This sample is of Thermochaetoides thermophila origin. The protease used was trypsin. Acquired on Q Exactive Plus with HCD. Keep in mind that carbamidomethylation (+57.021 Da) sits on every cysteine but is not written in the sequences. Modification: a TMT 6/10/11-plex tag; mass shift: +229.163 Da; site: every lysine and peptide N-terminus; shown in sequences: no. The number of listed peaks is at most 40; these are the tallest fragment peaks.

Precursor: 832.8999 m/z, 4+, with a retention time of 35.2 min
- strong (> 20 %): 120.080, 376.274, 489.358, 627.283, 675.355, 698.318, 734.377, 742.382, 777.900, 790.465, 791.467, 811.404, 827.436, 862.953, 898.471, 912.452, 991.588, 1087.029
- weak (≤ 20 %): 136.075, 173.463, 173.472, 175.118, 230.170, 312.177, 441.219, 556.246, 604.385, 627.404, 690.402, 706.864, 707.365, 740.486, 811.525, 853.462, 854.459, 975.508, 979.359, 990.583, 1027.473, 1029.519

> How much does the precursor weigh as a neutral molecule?
(m/z − 1.00728) × 4 = 3327.570 Da.

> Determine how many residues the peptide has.
29 residues.

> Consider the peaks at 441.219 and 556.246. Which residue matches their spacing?
Gap: 115.027 | Match: aspartate (D) | Residue mass: 115.027

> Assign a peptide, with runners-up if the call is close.
LMEMLAAQASHAAVAAFDDEDTIAADEHR, probability 99%

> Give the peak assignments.
120.080 -> imm. F; 175.118 -> y1; 230.170 -> intact tag; 312.177 -> y2; 441.219 -> y3; 556.246 -> y4; 627.283 -> y5; 698.318 -> y6; 706.864 -> b11²⁺; 707.365 -> b11²⁺+i; 734.377 -> b4; 742.382 -> b12²⁺; 777.900 -> b13²⁺; 811.404 -> y7; 827.436 -> b14²⁺; 862.953 -> b15²⁺; 898.471 -> b16²⁺; 912.452 -> y8; 1027.473 -> y9; 1029.519 -> b18²⁺; 1087.029 -> b19²⁺

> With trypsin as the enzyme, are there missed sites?
No site was missed.

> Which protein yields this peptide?
Allantoicase-like protein (CTHT_0002770, G0RZF4, Chaetomium thermophilum), residues 93 to 121.